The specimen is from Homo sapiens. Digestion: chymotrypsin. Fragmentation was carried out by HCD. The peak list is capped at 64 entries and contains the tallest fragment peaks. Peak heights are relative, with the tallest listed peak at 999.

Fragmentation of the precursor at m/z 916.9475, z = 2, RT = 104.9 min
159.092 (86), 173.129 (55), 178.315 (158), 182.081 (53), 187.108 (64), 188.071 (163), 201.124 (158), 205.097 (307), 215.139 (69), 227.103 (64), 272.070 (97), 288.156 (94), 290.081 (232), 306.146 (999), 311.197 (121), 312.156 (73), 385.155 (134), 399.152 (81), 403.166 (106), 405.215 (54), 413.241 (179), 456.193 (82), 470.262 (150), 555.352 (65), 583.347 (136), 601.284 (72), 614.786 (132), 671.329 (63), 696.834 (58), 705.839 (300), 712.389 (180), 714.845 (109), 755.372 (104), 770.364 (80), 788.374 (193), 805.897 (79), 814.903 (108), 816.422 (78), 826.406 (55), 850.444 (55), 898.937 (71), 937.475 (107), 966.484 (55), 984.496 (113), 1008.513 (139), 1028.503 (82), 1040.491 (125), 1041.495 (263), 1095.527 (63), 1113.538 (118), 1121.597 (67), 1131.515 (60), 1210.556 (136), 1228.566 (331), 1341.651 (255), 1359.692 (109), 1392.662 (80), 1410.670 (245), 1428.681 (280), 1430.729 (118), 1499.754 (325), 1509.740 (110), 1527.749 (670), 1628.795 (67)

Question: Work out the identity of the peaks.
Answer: 205.097 = y1 +W, 306.146 = y2 +T, 405.215 = y3 +V, 1359.692 = y12, 1430.729 = y13 +A, 290.081 = b2 +EC[+57.0215], 403.166 = b3 +I, 788.374 = b7, 984.496 = b9 +PV, 1113.538 = b10 +E, 1228.566 = b11 +D, 614.786 = b11++, 1341.651 = b12 +L, 671.329 = b12++, 1428.681 = b13 +S, 714.845 = b13++, 1527.749 = b14 +V, 1628.795 = b15 +T, 814.903 = b15++, 272.070 = b2-H2O, 385.155 = b3-H2O, 456.193 = b4-H2O, 770.364 = b7-H2O, 966.484 = b9-H2O, 1095.527 = b10-H2O, 1210.556 = b11-H2O, 1410.670 = b13-H2O, 705.839 = b13-H2O++, 1509.740 = b14-H2O, 755.372 = b14-H2O++, 805.897 = b15-H2O++, 1499.754 = a14, 173.129 = int(LS-CO), 187.108 = int(SV), 201.124 = int(LS), 288.156 = int(SVT), 159.092 = W immonium

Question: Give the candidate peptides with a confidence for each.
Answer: EC[+57.0215]IASARPVEDLSVTW
Chance of being right: 0.99
Other contenders: n/a